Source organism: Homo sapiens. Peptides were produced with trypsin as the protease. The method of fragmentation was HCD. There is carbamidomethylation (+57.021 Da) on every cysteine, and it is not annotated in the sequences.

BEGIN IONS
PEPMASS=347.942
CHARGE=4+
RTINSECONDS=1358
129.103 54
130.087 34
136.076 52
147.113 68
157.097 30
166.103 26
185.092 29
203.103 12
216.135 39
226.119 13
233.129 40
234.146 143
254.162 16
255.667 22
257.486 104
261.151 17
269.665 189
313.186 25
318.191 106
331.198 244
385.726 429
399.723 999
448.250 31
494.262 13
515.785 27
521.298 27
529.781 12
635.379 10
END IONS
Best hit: RRPQPYPYPSK
Confidence: 99%
Other contenders: none in contention
Explained intensity: 77%; Cleavages seen: 7 of 10; From protein: Thioredoxin-related transmembrane protein 1 (TMX1, Q9H3N1); Protein's organism: Homo sapiens; Precursor neutral mass: 1387.739 Da; Order taken from the database: R1-Q4
What each peak is:
m/z 129.103: y1-H2O
m/z 130.087: y1-NH3
m/z 136.076: imm. Y
m/z 147.113: y1
m/z 157.097: y3-H2O++
m/z 166.103: y3++
m/z 185.092: internal-PS
m/z 216.135: y2-H2O
m/z 226.119: internal-PQ
m/z 234.146: y2
m/z 254.162: internal-RP
m/z 261.151: b4-NH3++
m/z 269.665: b4++
m/z 313.186: y3-H2O
m/z 318.191: b5++
m/z 331.198: y3
m/z 399.723: b6++
m/z 448.250: b7++
m/z 494.262: y4
m/z 521.298: b4-NH3
m/z 529.781: b8++
m/z 635.379: b5